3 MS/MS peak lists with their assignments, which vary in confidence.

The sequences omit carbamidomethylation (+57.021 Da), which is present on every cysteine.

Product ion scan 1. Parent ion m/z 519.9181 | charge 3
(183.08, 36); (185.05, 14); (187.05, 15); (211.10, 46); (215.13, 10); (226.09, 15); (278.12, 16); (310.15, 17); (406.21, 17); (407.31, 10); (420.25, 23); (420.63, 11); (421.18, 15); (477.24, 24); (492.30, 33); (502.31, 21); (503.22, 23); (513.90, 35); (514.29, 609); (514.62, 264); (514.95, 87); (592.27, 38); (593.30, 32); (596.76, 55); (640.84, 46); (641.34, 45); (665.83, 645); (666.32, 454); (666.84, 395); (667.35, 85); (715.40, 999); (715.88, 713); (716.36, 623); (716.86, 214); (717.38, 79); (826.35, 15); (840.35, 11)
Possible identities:
  NMGMYDKLKSENK (confidence 25%)
Peak assignments:
b7 840.35
p-18(3+) 514.29

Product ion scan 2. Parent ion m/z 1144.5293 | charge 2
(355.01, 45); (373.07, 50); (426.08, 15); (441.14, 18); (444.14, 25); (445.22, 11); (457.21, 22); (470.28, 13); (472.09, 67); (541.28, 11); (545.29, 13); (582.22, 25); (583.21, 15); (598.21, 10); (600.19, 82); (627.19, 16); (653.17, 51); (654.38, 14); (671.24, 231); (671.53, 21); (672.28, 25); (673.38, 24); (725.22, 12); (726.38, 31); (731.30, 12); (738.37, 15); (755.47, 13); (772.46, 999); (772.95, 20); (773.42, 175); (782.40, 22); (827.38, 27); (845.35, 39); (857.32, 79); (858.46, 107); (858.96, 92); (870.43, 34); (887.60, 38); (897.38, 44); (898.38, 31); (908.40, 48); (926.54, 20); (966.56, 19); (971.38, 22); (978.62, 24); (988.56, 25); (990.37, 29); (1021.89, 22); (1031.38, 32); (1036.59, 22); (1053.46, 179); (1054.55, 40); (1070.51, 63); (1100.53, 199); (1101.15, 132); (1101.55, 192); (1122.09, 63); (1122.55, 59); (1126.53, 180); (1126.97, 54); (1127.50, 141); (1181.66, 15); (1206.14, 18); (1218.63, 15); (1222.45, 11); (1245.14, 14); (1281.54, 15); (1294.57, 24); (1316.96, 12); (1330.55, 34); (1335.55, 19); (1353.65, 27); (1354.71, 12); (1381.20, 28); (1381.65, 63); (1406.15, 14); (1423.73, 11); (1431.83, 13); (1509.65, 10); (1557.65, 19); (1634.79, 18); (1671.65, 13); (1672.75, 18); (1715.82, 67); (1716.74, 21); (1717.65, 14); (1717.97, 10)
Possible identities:
  LGNPYWTTDWTQANGNFFR (confidence 45%)
Peak assignments:
y9-18 1036.59
b9-17 1031.38

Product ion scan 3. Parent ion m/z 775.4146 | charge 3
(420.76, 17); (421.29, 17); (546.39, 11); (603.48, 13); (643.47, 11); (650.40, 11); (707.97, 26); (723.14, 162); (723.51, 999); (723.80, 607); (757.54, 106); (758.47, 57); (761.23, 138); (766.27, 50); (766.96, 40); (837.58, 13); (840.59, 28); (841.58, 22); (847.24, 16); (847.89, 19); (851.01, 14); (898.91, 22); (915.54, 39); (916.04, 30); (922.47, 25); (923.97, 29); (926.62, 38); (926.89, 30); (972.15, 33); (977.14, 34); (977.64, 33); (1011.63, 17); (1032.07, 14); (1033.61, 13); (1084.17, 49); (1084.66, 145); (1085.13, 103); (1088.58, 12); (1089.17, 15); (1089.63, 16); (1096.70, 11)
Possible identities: no peptide assigned

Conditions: enzyme=trypsin. For these measurements the instrument was LTQ Orbitrap Elite. The fragment scans are low resolution (about ±0.5 m/z).